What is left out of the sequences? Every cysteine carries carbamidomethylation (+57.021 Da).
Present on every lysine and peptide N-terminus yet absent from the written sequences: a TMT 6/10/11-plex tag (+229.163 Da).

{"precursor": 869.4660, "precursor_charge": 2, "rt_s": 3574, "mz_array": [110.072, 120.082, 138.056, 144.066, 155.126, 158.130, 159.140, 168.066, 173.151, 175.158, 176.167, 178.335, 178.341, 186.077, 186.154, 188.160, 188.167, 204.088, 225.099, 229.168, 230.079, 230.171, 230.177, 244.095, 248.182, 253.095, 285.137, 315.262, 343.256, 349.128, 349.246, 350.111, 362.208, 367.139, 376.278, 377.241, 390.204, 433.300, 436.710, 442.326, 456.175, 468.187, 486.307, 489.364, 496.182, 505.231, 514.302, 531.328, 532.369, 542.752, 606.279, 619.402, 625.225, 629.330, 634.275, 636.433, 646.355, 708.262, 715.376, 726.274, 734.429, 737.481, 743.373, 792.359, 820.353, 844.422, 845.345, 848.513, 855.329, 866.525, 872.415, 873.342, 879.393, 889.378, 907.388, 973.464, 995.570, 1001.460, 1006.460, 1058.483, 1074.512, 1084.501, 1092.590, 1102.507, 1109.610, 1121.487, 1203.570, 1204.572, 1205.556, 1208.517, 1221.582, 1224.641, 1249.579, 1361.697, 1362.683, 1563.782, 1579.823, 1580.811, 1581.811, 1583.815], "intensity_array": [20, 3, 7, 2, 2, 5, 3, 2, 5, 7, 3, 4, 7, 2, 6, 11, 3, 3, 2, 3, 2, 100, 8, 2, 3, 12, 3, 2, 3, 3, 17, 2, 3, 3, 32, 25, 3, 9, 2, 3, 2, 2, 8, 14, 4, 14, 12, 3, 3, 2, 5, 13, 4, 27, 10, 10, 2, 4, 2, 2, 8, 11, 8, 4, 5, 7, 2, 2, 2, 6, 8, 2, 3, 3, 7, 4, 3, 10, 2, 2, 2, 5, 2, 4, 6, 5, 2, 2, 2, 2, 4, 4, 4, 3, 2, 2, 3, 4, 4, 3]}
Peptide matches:
1) FHDNEETFLK | 99%
Elemental formula: C74[13C]8H122N16[15N]2O23
Calculated mass: 1736.9139 Da
Precursor mass error: +2.0 ppm
Cleavages seen: 9 of 9
Organism: Homo sapiens
Cleavage: one end was not made by the enzyme
Annotated peaks: 376.28 [y1]; 489.36 [y2]; 636.43 [y3]; 737.48 [y4]; 866.53 [y5]; 995.57 [y6]; 1109.61 [y7]; 1224.64 [y8]; 1361.70 [y9]; 377.24 [b1]; 514.30 [b2]; 629.33 [b3]; 743.37 [b4]; 872.42 [b5]; 436.71 [b5^2]; 1001.46 [b6]; 1102.51 [b7]; 1249.58 [b8]; 619.40 [y3-NH3]; 848.51 [y5-H2O]; 1092.59 [y7-NH3]; 1084.50 [b7-H2O]; 542.75 [b7-H2O^2]; 349.25 [a1]; 486.31 [a2]; 715.38 [a4]; 844.42 [a5]; 973.46 [a6]; 1074.51 [a7]; 1221.58 [a8]; 225.10 [internal HD-CO]; 230.08 [internal DN]; 244.10 [internal NE]; 253.10 [internal HD]; 362.21 [internal TFL]; 367.14 [internal HDN]; 496.18 [internal HDNE]; 110.07 [immonium H]; 120.08 [immonium F]; 230.17 [tag ion]

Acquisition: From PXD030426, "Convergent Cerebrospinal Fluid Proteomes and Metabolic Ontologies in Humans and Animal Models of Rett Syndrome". Species listed for the study: Homo sapiens and Rattus norvegicus. Protease used: trypsin. Fragment spectra were generated by HCD and measured on Orbitrap Fusion Lumos.